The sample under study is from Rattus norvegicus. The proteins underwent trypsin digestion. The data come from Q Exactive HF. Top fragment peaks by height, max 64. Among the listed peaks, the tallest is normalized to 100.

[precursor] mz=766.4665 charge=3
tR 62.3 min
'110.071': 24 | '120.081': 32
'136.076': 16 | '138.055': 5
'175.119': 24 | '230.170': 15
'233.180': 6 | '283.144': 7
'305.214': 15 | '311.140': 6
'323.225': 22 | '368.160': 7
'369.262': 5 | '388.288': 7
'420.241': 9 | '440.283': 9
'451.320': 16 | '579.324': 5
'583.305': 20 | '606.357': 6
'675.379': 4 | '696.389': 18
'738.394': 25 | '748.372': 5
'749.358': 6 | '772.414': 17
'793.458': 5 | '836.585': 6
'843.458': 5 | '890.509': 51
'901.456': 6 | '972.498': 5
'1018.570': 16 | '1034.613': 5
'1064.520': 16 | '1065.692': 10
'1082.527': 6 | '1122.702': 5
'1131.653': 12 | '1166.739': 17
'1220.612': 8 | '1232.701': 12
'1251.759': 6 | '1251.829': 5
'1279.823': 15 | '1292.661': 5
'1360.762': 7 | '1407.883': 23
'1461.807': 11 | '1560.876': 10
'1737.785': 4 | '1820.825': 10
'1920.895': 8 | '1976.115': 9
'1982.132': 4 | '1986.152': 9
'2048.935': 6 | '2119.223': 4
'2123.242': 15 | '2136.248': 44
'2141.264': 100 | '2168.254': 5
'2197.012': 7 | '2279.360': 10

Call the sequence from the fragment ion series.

The 3+ precursor ion, m/z 766.4665, has neutral mass 2296.378 Da.

Here is the y series, read from the C-terminus and starting from water plus a proton (19.018):
y1 175.119: +156.101 = R
y 579.324: +404.205 = a gap, left open
y 793.458: +214.134 = a gap, perhaps L/I + T
y 890.509: +97.051 = P
y 1018.570: +128.061 = Q
y 1131.653: +113.083 = L/I
y 1232.701: +101.048 = T
y 1360.762: +128.061 = Q
y 1461.807: +101.045 = T
y 1560.876: +99.069 = V
From the last y ion up to MH+: 736.51 = K(+304.21) with the terminal +304.21

b series | from N-terminus | start H+ (1.007):
b2 836.585: +835.578 = a gap, perhaps K(+304.21) + V, after taking off the terminal +304.21
b4 1065.692: +229.107 = a gap, perhaps Q + T
b5 1166.739: +101.047 = T
b6 1279.823: +113.084 = L/I
b7 1407.883: +128.060 = Q

The steps fix [+304.2071]-K[+304.2071]VTQTLQP(214.134 Da)(404.205 Da)R, where a mass stands for residues that they leave open. Mass does not tell L from I, so L stands for either.

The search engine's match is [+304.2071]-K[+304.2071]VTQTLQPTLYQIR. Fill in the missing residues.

214.134 = TL (calculated 214.132)
404.205 = YQI (calculated 404.206)
Calculated mass 2296.376 Da; observed 2296.378 Da.

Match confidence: 99%
Assigned peaks: 136.076: imm Y; 175.119: y1; 305.214: whole tag; 369.262: b1^2+; 579.324: y4; 675.379: y5-NH3; 793.458: y6; 836.585: b2; 890.509: y7; 1018.570: y8; 1065.692: b4; 1131.653: y9; 1166.739: b5; 1232.701: y10; 1251.829: a6; 1279.823: b6; 1360.762: y11; 1407.883: b7; 1461.807: y12; 1560.876: y13